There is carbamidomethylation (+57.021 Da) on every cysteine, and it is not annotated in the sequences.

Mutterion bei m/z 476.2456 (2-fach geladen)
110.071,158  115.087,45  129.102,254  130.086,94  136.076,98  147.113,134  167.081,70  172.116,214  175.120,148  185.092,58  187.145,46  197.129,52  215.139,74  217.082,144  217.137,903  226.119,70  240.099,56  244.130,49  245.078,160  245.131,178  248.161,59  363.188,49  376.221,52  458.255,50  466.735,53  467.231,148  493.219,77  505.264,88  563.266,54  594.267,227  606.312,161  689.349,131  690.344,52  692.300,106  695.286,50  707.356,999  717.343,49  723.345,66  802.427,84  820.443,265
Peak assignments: 707.356 = y6, 217.137 = a2, 820.443 = y7, 129.102 = y1-H2O, 245.131 = b2, 606.312 = y5, 147.113 = y1, 689.349 = y6-H2O, 130.086 = y1-NH3, 505.264 = y4, 802.427 = y7-H2O, 215.139 = internal-LT, 248.161 = y2, 197.129 = internal-LT-H2O, 376.221 = y3, 244.130 = y4-H2O²⁺, 187.145 = internal-LT-CO
Match: MLTTEQTK (confident)
Modified residues: none; Elemental formula: C39H70N10O15S; Mass error: +2.5 ppm; Share of listed intensity explained: 62%; Backbone bonds with an ion: 7 of 7; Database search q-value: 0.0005; Protein: Dystonin (Dst, Q91ZU6); Species: Mus musculus

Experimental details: The origin of the sample is Mus musculus. Sample details: material: primary myoblasts; genotype: floxed control (Tnf flox); time: 2 days differentiation; extract: nuclear protein fraction. The proteins underwent trypsin digestion. Which instrument and fragmentation? Orbitrap Exploris 480 and HCD.